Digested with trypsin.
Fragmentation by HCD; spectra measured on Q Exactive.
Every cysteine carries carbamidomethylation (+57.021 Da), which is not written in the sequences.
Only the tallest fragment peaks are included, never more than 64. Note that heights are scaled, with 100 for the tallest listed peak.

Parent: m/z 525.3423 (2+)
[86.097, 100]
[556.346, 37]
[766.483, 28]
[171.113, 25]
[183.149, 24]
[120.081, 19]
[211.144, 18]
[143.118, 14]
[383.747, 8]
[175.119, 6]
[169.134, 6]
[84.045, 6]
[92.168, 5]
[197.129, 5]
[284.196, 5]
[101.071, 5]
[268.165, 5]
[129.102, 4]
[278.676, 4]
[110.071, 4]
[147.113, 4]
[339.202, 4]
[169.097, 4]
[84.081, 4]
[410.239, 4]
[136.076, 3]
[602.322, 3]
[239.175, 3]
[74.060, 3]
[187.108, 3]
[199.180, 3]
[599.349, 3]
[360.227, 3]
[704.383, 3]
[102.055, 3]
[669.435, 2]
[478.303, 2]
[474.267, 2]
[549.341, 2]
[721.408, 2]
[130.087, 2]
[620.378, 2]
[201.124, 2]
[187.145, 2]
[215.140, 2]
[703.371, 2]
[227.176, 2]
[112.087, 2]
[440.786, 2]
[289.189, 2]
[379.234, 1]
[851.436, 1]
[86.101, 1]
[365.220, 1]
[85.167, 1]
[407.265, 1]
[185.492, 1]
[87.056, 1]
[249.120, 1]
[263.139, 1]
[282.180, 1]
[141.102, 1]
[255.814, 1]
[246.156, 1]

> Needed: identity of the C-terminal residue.
Lysine, i.e. K.

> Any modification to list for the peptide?
No.

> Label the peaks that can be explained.
y(1) = 147.11, y(3) = 289.19, y(4) = 360.23, y(6) = 556.35, y(6)++ = 278.68, y(7) = 669.44, y(8) = 766.48, y(8)++ = 383.75, b(2) = 171.11, b(3) = 284.20, y(1)-H2O = 129.10, y(1)-NH3 = 130.09, y(2)-NH3 = 201.12, a(2) = 143.12, int(LP-CO) = 183.15, int(LL-CO) = 199.18, int(LP) = 211.14, int(LL) = 227.18, int(PVA) = 268.17, int(PVAA) = 339.20, int(PIPV) = 407.27, int(PVAAA) = 410.24, int(PIPVAA) = 549.34, imm. K-NH3 = 84.08, imm. L/I = 86.10

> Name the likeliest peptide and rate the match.
* GLLPIPVAAAK, 99%
Probably co-isolated: VPPAINQFTQALDR [z=3] - y(1) = 175.12, b(2) = 197.13, b(4) = 365.22, y(4) = 474.27, b(5) = 478.30, y(5) = 602.32, y(6) = 703.37